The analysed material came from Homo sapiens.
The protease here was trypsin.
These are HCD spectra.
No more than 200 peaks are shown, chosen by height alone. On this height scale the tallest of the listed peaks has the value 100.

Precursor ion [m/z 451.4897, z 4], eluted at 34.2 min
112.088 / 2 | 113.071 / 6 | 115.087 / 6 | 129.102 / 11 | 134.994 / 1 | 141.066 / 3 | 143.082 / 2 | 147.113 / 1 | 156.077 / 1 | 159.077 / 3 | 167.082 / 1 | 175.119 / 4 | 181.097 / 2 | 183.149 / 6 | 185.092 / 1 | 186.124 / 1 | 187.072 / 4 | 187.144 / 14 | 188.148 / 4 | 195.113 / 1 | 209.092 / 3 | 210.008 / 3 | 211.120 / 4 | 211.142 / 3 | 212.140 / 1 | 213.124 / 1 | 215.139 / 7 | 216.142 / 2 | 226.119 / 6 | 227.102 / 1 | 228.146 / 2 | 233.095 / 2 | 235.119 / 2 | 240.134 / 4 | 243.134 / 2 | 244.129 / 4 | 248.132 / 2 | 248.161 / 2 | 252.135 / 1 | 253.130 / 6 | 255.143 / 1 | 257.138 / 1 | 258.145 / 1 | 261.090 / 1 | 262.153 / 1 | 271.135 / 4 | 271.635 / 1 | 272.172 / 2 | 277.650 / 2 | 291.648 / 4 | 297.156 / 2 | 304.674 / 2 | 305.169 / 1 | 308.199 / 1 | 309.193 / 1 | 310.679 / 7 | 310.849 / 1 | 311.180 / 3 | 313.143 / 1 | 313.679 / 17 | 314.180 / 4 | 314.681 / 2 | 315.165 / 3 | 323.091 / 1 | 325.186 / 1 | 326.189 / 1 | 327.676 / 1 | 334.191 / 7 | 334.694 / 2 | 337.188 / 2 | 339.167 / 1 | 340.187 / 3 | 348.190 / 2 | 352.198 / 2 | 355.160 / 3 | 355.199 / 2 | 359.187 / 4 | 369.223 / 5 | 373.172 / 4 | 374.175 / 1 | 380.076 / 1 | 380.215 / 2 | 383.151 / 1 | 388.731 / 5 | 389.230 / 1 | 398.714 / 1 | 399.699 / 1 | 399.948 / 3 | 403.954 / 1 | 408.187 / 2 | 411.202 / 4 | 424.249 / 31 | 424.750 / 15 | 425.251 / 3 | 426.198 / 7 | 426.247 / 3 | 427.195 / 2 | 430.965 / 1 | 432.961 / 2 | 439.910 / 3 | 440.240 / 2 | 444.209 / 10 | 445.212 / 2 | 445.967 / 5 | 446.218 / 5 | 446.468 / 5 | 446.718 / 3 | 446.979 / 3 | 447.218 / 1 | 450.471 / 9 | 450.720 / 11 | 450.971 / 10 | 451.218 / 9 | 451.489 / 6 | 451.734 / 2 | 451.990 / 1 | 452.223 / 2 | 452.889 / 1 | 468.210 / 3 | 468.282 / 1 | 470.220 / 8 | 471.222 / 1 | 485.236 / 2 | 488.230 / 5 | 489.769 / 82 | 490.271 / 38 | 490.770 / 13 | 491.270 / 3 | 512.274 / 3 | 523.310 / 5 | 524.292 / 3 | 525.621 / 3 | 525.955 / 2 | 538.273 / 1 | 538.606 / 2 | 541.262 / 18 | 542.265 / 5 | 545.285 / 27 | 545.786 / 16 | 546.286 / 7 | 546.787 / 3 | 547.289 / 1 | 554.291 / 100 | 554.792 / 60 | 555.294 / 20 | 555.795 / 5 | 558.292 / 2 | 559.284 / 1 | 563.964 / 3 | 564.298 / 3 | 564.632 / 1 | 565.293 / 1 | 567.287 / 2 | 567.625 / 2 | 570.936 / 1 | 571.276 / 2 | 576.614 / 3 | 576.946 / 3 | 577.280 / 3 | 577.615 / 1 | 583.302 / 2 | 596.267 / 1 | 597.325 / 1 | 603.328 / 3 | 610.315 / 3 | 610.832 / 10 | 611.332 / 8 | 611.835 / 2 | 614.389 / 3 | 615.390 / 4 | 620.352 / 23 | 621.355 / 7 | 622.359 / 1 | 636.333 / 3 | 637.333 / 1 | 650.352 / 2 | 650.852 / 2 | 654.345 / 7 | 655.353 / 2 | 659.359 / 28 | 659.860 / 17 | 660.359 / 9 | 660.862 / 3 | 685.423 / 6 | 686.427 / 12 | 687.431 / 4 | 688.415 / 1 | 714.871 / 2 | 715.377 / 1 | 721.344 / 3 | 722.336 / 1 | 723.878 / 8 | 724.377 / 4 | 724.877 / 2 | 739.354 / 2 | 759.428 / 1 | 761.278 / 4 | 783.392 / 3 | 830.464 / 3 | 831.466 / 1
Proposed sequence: [+42.0106]-ADKEPLEMARPPGPPR
Reliability: 0.90
Other contenders: n/a
Modified residues: acetylation on the N-terminus; Elemental formula: C78H127N23O24S; Mass error: +8.4 ppm; Share of listed intensity explained: 64%; Organism: Homo sapiens; Neutral mass: 1801.930 Da; Residues the ladder does not order: none
Peak assignments: [(554.29, "y10^2"), (489.77, "y9^2"), (554.79, "y10^2 isotope"), (490.27, "y9^2 isotope"), (424.25, "y8^2"), (659.36, "y12^2"), (545.29, "y10-18^2"), (620.35, "y6"), (555.29, "y10^2 2nd isotope"), (659.86, "y12^2 isotope"), (545.79, "y10-18^2 isotope"), (424.75, "y8^2 isotope"), (490.77, "y9^2 2nd isotope"), (610.83, "y11^2"), (660.36, "y12^2 2nd isotope"), (723.88, "y13^2"), (611.33, "y11^2 isotope"), (546.29, "y10-18^2 2nd isotope"), (621.36, "y6 isotope"), (215.14, "LE-28 internal"), (310.68, "y6^2"), (451.49, "p^4"), (388.73, "y7^2"), (555.80, "y10^2 3rd isotope"), (488.23, "EMAR internal"), (542.27, "PLEMA internal"), (369.22, "y3"), (373.17, "DKE internal"), (175.12, "y1"), (359.19, "MAR internal"), (244.13, "DK internal"), (724.38, "y13^2 isotope"), (240.13, "KE-18 internal"), (426.25, "y4"), (311.18, "y6^2 isotope"), (425.25, "y8^2 2nd isotope"), (355.16, "DKE-18 internal"), (209.09, "EP-18 internal"), (830.46, "y8-17"), (491.27, "y9^2 3rd isotope"), (525.62, "y14^3"), (660.86, "y12^2 3rd isotope"), (563.96, "y15^3"), (439.91, "y12^3"), (603.33, "y6-17"), (468.21, "b4-18"), (564.30, "y15^3 isotope"), (340.19, "EPL internal"), (546.79, "y10-18^2 3rd isotope"), (446.98, "p-18^4"), (525.96, "y14^3 isotope"), (724.88, "y13^2 2nd isotope"), (337.19, "KEP-18 internal"), (272.17, "y2"), (352.20, "y3-17"), (355.20, "KEP internal"), (650.85, "y12-17^2"), (243.13, "LE internal"), (233.10, "EM-28 internal"), (445.21, "LEMA internal"), (228.15, "AR internal"), (112.09, "imm R-17"), (611.84, "y11^2 2nd isotope"), (650.35, "y12-18^2"), (216.14, "LE-28 internal isotope"), (714.87, "y13-18^2"), (380.22, "y7-17^2"), (831.47, "y8-17 isotope"), (468.28, "KEPL internal"), (195.11, "PP internal"), (759.43, "y7-17"), (262.15, "y5^2"), (227.10, "EP internal"), (715.38, "y13-18^2 isotope"), (258.15, "KE internal"), (252.14, "PPG internal"), (389.23, "y7^2 isotope"), (564.63, "y15^3 2nd isotope"), (339.17, "b3-18"), (261.09, "EM internal"), (622.36, "y6 2nd isotope"), (374.18, "LEM internal"), (255.14, "y2-17")]